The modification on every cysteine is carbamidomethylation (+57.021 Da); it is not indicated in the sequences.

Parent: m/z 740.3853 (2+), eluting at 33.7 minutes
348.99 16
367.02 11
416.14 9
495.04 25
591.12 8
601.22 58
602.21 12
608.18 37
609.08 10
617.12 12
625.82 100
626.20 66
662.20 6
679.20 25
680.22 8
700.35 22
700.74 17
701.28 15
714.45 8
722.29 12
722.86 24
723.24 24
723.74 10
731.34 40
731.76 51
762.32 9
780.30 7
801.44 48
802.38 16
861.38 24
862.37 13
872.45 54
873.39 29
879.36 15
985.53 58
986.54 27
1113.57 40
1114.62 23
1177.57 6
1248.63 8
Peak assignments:
| m/z | ion |
|---|---|
| 416.14 | y4 |
| 601.22 | y6 |
| 700.35 | y7 |
| 801.44 | y8 |
| 872.45 | y9 |
| 985.53 | y10 |
| 1113.57 | y11 |
| 625.82 | y12^2+ |
| 367.02 | b3 |
| 495.04 | b4 |
| 608.18 | b5 |
| 679.20 | b6 |
| 780.30 | b7 |
| 879.36 | b8 |
| 1177.57 | b11 |
| 1248.63 | b12 |
| 348.99 | b3-H2O |
| 591.12 | b5-NH3 |
| 662.20 | b6-NH3 |
| 762.32 | b7-H2O |
| 861.38 | b8-H2O |
| 731.34 | p-H2O^2+ |
| 602.21 | y6 isotope |
| 609.08 | b5 isotope |
| 680.22 | b6 isotope |
| 802.38 | y8 isotope |
| 873.39 | y9 isotope |
| 986.54 | y10 isotope |
| 1114.62 | y11 isotope |
Likeliest peptide: NDHQLATVGQLAGR (99%)
PTMs: none | Molecular formula: C61H102N22O21 | Theoretical neutral mass: 1478.7590 Da | Precursor mass error: -2.0 ppm | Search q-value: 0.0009 | Observed mass: 1478.756 Da

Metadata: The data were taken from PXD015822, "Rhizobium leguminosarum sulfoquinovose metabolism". This sample is of Rhizobium cf. leguminosarum origin. The digesting enzyme was trypsin. Acquired on LTQ Orbitrap Elite with CID. Low-resolution MS/MS; allow 0.5 m/z on fragment masses.